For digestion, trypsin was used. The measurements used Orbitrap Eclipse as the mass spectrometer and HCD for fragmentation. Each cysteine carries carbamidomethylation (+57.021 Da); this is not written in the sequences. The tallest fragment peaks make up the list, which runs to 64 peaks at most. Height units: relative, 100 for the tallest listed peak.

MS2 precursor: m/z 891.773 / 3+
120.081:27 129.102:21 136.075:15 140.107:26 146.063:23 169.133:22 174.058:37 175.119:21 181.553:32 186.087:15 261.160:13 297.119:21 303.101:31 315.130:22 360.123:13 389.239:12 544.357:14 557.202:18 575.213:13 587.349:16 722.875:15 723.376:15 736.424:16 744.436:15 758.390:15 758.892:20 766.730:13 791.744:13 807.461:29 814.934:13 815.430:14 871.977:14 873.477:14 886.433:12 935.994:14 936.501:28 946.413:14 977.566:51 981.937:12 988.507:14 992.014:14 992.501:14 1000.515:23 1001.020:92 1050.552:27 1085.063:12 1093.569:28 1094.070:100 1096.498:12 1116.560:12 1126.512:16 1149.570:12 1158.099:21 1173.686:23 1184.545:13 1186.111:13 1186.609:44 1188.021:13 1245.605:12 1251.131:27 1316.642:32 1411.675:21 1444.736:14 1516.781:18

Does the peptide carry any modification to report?
Yes, the peptide carries acetylation on the N-terminus.

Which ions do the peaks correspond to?
175.12  y(1)
544.36  y(4)
744.44  y(6)
873.48  y(7)
988.51  y(8)
1116.56  y(9)
1245.61  y(10)
1316.64  y(11)
1444.74  y(12)
722.88  y(12) 2+
758.39  y(13) 2+
814.93  y(14) 2+
935.99  y(16) 2+
1000.52  y(17) 2+
1093.57  y(19) 2+
1186.11  y(21) 2+
174.06  b(1)
303.10  b(2)
360.12  b(3)
575.21  b(5)
1085.06  y(19)-NH3 2+
557.20  b(5)-H2O
1411.68  b(13)-NH3
146.06  a(1)
297.12  internal EGQ-H2O
315.13  internal EGQ
723.38  y(12) 2+ isotope
758.89  y(13) 2+ isotope
815.43  y(14) 2+ isotope
936.50  y(16) 2+ isotope

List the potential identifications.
{"[+42.0106]-MEGQSVEELLAKAEQDEAEKLQR": "99%"}
Another precursor seems to contribute: ESGYMHIQCTKPDTVGSALNDSPVGLAAYILEK, 4+, precursor 891.94. Ions: y(3) 389.24, y(6) 736.42, y(7) 807.46, b(8) 946.41, y(9) 977.57, y(11) 1173.69